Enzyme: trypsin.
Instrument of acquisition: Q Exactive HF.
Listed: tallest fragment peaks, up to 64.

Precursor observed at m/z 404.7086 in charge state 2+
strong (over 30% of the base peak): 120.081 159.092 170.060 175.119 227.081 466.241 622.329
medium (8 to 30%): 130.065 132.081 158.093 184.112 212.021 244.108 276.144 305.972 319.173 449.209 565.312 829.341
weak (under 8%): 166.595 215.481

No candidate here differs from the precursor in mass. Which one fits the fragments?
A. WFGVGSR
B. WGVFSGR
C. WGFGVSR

Option B.

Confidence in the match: confident
Interpreted peaks:
175.119 → y1
319.173 → y3
466.241 → y4
565.312 → y5
622.329 → y6
244.108 → b2
158.093 → y1-NH3
120.081 → Imm-F
159.092 → Imm-W